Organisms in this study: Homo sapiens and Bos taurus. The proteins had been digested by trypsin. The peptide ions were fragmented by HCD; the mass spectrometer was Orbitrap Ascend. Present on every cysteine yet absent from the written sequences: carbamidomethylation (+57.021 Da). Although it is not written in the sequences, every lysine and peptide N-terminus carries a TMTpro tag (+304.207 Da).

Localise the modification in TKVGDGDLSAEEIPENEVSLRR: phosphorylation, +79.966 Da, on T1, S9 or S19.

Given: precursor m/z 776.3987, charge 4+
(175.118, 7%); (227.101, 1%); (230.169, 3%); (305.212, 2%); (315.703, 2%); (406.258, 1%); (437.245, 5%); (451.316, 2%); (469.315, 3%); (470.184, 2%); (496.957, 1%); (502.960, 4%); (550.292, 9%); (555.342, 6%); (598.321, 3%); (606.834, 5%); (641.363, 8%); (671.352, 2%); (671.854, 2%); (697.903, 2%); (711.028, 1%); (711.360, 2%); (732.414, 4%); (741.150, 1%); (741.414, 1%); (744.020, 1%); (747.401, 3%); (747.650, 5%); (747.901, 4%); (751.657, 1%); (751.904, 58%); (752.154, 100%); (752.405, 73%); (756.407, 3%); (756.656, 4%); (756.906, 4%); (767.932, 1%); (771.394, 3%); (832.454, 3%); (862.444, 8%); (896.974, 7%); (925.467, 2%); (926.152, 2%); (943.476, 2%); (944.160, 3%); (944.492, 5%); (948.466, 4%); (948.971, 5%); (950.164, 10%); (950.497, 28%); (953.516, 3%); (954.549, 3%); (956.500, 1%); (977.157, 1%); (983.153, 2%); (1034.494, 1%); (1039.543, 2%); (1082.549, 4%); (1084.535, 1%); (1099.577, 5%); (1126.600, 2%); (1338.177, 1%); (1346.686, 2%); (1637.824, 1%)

The position is S9, as in TKVGDGDLS[Phospho]AEEIPENEVSLRR. b3(2+) at 469.315, b5(2+) at 555.342 and b7(2+) at 641.363 can be explained by S9 but not by T1. Putting the modification on S9 matches y7(2+) at 437.245, y9(2+) at 550.292 and y9 at 1099.577; putting it on S19 does not.

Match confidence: confident
Fragment annotation: 175.118 (y1 +R) | 315.703 (y5(2+)) | 437.245 (y7(2+) +NE) | 1099.577 (y9 +PE) | 550.292 (y9(2+)) | 606.834 (y10(2+) +I) | 671.352 (y11(2+) +E) | 771.394 (y13(2+) +AE) | 406.258 (b1 +T) | 469.315 (b3(2+) +KV) | 555.342 (b5(2+) +GD) | 641.363 (b7(2+) +GD) | 697.903 (b8(2+) +L) | 1082.549 (y9-NH3) | 598.321 (y10-NH3(2+)) | 862.444 (y15-H3PO4(2+)) | 948.466 (y17-H3PO4(2+)) | 1034.494 (y19-H3PO4(2+)) | 732.414 (b9-H3PO4(2+)) | 767.932 (b10-H3PO4(2+)) | 832.454 (b11-H3PO4(2+)) | 896.974 (b12-H3PO4(2+)) | 953.516 (b13-H3PO4(2+)) | 751.904 (parent-H3PO4(4+)) | 470.184 (internal-PENE) | 305.212 (tag ion) | 671.854 (y11(2+) iso1) | 752.154 (parent-H3PO4(4+) iso1) | 752.405 (parent-H3PO4(4+) iso2) | 948.971 (y17-H3PO4(2+) iso1)